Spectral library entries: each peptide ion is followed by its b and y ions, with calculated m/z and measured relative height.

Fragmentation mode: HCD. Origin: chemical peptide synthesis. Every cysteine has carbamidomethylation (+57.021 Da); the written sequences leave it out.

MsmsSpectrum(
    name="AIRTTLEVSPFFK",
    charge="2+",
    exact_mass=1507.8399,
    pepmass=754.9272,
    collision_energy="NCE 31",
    msms={147.113: (41, "y1"), 185.128: (5, "b2"), 294.181: (64, "y2"), 341.230: (7, "b3"), 441.250: (5, "y3"), 442.764: (4, "b8(2+)"), 486.280: (6, "b9(2+)"), 534.806: (7, "b10(2+)"), 538.302: (65, "y4"), 608.340: (12, "b11(2+)"), 625.334: (26, "y5"), 656.409: (5, "b6"), 785.452: (37, "b7"), 884.520: (31, "b8"), 971.552: (100, "b9"), 1168.625: (6, "y10"), 1215.673: (67, "b11"), 1362.742: (29, "b12")}
)

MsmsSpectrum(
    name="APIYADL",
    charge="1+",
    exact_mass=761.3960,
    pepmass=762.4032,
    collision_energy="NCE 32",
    msms={132.102: (5, "y1"), 169.097: (91, "b2"), 247.129: (46, "y2"), 282.181: (100, "b3"), 318.166: (10, "y3"), 445.245: (89, "b4"), 481.229: (20, "y4"), 516.282: (29, "b5"), 631.309: (29, "b6"), 691.366: (12, "y6")}
)

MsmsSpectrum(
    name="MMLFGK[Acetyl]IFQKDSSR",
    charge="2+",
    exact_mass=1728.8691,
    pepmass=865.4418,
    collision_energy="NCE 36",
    msms={175.119: (13, "y1"), 263.088: (100, "b2"), 349.183: (50, "y3"), 376.172: (28, "b3"), 464.210: (20, "y4"), 523.241: (3, "b4"), 575.814: (5, "y9(2+)"), 592.305: (20, "y5"), 604.325: (13, "y10(2+)"), 677.859: (13, "y11(2+)"), 720.363: (24, "y6"), 734.401: (8, "y12(2+)"), 750.368: (4, "b6"), 867.432: (83, "y7"), 980.516: (68, "y8"), 1150.621: (25, "y9"), 1207.643: (96, "y10"), 1354.711: (60, "y11"), 1467.795: (24, "y12")}
)

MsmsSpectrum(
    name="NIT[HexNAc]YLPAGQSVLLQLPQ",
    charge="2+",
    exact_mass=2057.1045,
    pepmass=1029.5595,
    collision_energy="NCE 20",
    msms={244.129: (100, "y2"), 357.213: (26, "y3"), 485.272: (8, "y4"), 598.356: (9, "y5"), 695.325: (4, "b4"), 711.440: (8, "y6"), 808.409: (8, "b5"), 897.540: (2, "y8"), 1082.620: (4, "y10"), 1250.710: (61, "y12"), 1363.794: (4, "y13")}
)

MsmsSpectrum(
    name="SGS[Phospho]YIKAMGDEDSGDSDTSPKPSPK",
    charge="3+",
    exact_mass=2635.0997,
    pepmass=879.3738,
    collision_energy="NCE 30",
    msms={145.061: (8, "b2"), 147.113: (7, "y1"), 244.166: (58, "y2"), 312.059: (9, "b3"), 327.203: (10, "y6(2+)"), 331.198: (12, "y3"), 370.719: (12, "y7(2+)"), 421.243: (25, "y8(2+)"), 428.250: (80, "y4"), 478.756: (13, "y9(2+)"), 522.272: (55, "y10(2+)"), 556.345: (12, "y5"), 579.786: (20, "y11(2+)"), 588.207: (8, "b5"), 608.296: (27, "y12(2+)"), 610.239: (6, "b11(2+)"), 651.812: (56, "y13(2+)"), 653.398: (100, "y6"), 667.752: (9, "b12(2+)"), 709.326: (23, "y14(2+)"), 740.430: (51, "y7"), 773.847: (17, "y15(2+)"), 787.339: (7, "b7"), 841.478: (42, "y8"), 859.871: (33, "y17(2+)"), 925.391: (44, "y18(2+)"), 956.505: (44, "y9"), 960.910: (44, "y19(2+)"), 1024.958: (73, "y20(2+)"), 1043.537: (57, "y10"), 1081.500: (22, "y21(2+)"), 1090.427: (12, "b10"), 1158.564: (24, "y11"), 1163.031: (12, "y22(2+)"), 1215.585: (39, "y12"), 1302.617: (16, "y13"), 1417.644: (9, "y14")}
)

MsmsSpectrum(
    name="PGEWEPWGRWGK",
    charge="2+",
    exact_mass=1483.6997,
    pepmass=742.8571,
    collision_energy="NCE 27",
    msms={147.113: (2, "y1"), 155.081: (6, "b2"), 204.134: (3, "y2"), 284.124: (30, "b3"), 390.214: (5, "y3"), 443.738: (3, "y7(2+)"), 470.203: (16, "b4"), 546.315: (2, "y4"), 548.254: (1, "b9(2+)"), 599.246: (47, "b5"), 601.299: (6, "y9(2+)"), 603.336: (9, "y5"), 641.294: (3, "b10(2+)"), 665.820: (8, "y10(2+)"), 669.804: (4, "b11(2+)"), 694.331: (11, "y11(2+)"), 696.299: (2, "b6"), 789.415: (5, "y6"), 882.378: (2, "b7"), 886.468: (100, "y7"), 1015.511: (17, "y8"), 1095.501: (4, "b9"), 1201.590: (12, "y9"), 1281.580: (2, "b10"), 1330.633: (2, "y10"), 1338.601: (1, "b11"), 1387.654: (4, "y11")}
)

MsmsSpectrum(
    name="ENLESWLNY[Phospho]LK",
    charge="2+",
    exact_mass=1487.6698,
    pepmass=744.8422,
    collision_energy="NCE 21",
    msms={147.113: (11, "y1"), 244.093: (20, "b2"), 260.197: (10, "y2"), 357.177: (19, "b3"), 486.219: (27, "b4"), 503.227: (11, "y3"), 617.269: (47, "y4"), 623.299: (18, "y9(2+)"), 730.354: (58, "y5"), 916.433: (50, "y6"), 1003.465: (100, "y7"), 1132.507: (36, "y8"), 1245.592: (39, "y9")}
)

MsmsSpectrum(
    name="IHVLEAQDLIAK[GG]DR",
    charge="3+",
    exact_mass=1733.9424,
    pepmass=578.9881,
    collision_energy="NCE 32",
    msms={175.119: (7, "y1"), 251.150: (17, "b2"), 290.146: (6, "y2"), 296.676: (1, "b5(2+)"), 302.164: (3, "y4(2+)"), 332.195: (3, "b6(2+)"), 350.219: (19, "b3"), 358.706: (4, "y5(2+)"), 396.224: (3, "b7(2+)"), 453.738: (7, "b8(2+)"), 463.303: (9, "b4"), 532.284: (21, "y3"), 592.345: (23, "b5"), 603.321: (100, "y4"), 663.382: (18, "b6"), 716.405: (60, "y5"), 791.441: (5, "b7"), 829.489: (10, "y6"), 906.468: (40, "b8"), 944.516: (14, "y7"), 1019.552: (12, "b9"), 1072.575: (1, "y8"), 1143.612: (2, "y9")}
)

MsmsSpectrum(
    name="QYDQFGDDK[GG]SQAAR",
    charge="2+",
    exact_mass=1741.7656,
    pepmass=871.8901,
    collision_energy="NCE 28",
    msms={175.119: (15, "y1"), 246.156: (15, "y2"), 292.129: (13, "b2"), 317.193: (17, "y3"), 407.156: (25, "b3"), 445.252: (11, "y4"), 532.284: (34, "y5"), 535.215: (5, "b4"), 604.786: (7, "y10(2+)"), 682.283: (5, "b5"), 726.329: (10, "y12(2+)"), 774.422: (26, "y6"), 807.861: (5, "y13(2+)"), 889.449: (32, "y7"), 1004.476: (17, "y8"), 1061.497: (100, "y9"), 1208.565: (45, "y10"), 1336.624: (8, "y11"), 1451.651: (21, "y12")}
)

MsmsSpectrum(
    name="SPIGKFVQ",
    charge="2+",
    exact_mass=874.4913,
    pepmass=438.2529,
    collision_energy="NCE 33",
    msms={147.076: (71, "y1"), 185.092: (48, "b2"), 246.145: (16, "y2"), 261.158: (1, "y4(2+)"), 298.176: (7, "b3"), 355.198: (3, "b4"), 393.213: (9, "y3"), 394.737: (61, "y7(2+)"), 483.293: (7, "b5"), 521.308: (14, "y4"), 578.330: (100, "y5"), 630.361: (14, "b6"), 691.414: (57, "y6"), 729.429: (7, "b7"), 788.466: (5, "y7")}
)